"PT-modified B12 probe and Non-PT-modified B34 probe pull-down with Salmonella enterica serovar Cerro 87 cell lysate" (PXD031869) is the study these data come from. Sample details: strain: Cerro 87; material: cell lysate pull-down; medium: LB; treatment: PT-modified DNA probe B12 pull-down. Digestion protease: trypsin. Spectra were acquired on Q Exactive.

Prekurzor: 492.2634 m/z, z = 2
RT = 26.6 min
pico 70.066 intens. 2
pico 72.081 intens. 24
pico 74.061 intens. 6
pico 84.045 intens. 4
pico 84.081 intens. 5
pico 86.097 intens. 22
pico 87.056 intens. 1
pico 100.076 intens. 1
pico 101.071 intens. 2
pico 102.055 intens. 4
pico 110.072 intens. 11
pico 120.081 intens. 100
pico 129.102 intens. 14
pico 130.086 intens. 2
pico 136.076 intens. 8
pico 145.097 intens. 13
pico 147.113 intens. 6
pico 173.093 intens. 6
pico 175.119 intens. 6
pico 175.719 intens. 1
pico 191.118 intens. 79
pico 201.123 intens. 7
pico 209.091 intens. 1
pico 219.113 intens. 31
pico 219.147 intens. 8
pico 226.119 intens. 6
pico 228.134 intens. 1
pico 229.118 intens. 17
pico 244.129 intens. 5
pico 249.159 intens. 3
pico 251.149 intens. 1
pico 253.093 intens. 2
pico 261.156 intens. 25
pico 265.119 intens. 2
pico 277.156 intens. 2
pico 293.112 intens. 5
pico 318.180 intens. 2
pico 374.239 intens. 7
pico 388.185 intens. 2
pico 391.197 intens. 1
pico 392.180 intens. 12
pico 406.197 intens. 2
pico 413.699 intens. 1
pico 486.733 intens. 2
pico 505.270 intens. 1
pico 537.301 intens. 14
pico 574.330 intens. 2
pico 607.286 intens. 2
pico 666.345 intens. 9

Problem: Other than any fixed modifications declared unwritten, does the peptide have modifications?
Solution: No, none to report.

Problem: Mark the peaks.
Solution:
72.081 → immonium V
84.045 → immonium E-H2O
84.081 → immonium K-NH3
86.097 → immonium L/I
87.056 → immonium N
102.055 → immonium E
120.081 → immonium F
129.102 → y1-H2O
130.086 → y1-NH3
136.076 → immonium Y
147.113 → y1
191.118 → a2
201.123 → int. VE-CO
219.113 → b2
228.134 → int. LN
229.118 → int. VE
244.129 → y2-NH3
249.159 → int. YL-CO
261.156 → y2
265.119 → int. EY-CO
277.156 → int. YL
293.112 → int. EY
318.180 → b3
374.239 → y3
388.185 → int. EYL-H2O
391.197 → int. YLN
392.180 → int. VEY
406.197 → int. EYL
537.301 → y4
666.345 → y5

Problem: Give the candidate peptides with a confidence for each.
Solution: {"AFVEYLNK": "99%"}

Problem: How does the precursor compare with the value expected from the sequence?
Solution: With a calculated m/z of 492.2635, the error comes to -0.1 ppm.

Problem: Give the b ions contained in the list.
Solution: b2 and b3.

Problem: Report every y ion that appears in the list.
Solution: y1, y2, y3, y4 and y5.